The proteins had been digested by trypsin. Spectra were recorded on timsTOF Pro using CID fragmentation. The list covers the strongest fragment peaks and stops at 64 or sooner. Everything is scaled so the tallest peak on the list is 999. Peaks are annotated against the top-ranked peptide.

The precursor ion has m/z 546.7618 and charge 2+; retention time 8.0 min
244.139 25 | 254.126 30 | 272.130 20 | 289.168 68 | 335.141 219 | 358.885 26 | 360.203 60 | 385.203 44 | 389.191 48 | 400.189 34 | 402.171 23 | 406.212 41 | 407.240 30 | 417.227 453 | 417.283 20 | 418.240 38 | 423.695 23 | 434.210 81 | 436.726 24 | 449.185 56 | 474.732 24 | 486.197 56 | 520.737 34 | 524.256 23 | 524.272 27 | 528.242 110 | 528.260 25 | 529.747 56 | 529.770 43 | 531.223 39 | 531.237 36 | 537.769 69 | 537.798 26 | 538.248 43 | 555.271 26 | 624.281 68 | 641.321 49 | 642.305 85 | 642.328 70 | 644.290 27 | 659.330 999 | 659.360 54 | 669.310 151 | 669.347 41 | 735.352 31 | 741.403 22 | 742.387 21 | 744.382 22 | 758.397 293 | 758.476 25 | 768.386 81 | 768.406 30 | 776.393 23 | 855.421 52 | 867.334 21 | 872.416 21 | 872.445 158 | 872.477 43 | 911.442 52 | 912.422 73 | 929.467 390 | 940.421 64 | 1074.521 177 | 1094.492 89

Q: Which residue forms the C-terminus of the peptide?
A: Arginine (R).

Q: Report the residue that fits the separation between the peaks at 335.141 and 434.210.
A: That is a gap of 99.069, so it matches valine (V) (residue mass 99.068).

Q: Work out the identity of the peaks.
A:
y2 +NR	289.17
y3 +A	360.20
y4 +G	417.23
y6 +NQ	659.33
y7 +V	758.40
y8 +N	872.45
y8(2+)	436.73
y9 +G	929.47
b3 +YGN	335.14
b4 +V	434.21
y5-17	528.26
y6-17	642.31
y8-17	855.42
b5-17	531.22
a4	406.21
p-18(2+)	537.77

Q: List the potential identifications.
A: YGNVNQGANR, probability 0.99

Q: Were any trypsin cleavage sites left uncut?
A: No missed cleavages.

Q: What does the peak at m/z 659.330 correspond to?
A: m/z 659.330, ion y6, the last 6 residues (NQGANR), charge 1+.

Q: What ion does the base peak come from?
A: Ion: y6. m/z: 659.330. Corresponds to the last 6 residues (NQGANR), charge 1+.

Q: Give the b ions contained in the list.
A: b3 and b4.